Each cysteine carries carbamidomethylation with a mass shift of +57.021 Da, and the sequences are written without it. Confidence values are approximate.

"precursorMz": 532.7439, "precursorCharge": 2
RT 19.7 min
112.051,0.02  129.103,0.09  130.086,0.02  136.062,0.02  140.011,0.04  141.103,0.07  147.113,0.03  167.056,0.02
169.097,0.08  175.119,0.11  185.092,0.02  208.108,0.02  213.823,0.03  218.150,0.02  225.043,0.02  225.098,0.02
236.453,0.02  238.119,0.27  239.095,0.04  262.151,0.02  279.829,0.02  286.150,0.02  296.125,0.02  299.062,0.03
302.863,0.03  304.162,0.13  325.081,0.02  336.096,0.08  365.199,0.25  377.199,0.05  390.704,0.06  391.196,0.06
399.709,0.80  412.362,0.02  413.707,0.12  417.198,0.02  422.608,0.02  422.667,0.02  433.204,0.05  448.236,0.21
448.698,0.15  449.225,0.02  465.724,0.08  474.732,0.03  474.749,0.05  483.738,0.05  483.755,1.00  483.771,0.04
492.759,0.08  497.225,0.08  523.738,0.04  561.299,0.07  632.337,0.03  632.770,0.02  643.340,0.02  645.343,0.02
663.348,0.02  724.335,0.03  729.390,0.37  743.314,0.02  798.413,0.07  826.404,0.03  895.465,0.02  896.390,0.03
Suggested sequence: APS[+79.9663]PAKEER
Est. probability: 0.99
Close rivals: none
Intensity explained: 74%; Bond coverage: 8 of 8; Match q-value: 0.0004; Measured neutral mass: 1063.473 Da; Termini: one end was not made by the enzyme
Interpreted peaks:
141.103: a2
169.097: b2
175.119: y1
238.119: b3-98
286.150: y2-18
304.162: y2
336.096: b3
365.199: y6^2
399.709: y7-98^2
433.204: y3
448.236: y8-98^2
448.698: y7^2
483.755: prec-98^2
497.225: y8^2
523.738: prec-18^2
561.299: y4
632.337: y5
663.348: b7-98
729.390: y6
743.314: b7-18
798.413: y7-98
895.465: y8-98
896.390: y7

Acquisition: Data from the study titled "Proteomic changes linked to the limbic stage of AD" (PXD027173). Source organism: Homo sapiens. Proteins were subjected to digestion with trypsin. These are HCD spectra acquired on Q Exactive HF.